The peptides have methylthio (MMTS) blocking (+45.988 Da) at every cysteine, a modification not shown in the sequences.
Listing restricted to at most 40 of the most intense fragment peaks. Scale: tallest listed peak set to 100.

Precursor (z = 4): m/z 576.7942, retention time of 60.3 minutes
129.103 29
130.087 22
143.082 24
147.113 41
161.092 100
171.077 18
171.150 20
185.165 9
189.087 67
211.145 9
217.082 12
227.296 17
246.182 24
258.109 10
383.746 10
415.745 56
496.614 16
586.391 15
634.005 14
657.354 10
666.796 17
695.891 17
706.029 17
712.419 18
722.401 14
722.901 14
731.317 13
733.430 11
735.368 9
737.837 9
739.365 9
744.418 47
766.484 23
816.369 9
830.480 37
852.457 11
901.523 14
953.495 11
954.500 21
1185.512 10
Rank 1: no peptide assigned

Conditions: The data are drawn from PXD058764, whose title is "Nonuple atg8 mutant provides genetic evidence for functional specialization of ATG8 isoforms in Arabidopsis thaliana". Organism: Arabidopsis thaliana. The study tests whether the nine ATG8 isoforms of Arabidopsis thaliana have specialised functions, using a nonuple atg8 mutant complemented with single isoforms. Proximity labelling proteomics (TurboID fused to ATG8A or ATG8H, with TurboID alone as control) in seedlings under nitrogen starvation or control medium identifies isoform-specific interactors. Recorded for this sample: strain: Col-0; material: seedlings, 7-day-old; extract: streptavidin pull-down of biotinylated proteins, on-bead trypsin digest. The proteins were cleaved with trypsin. The peptide ions were fragmented by HCD; the mass spectrometer was Orbitrap Exploris 480.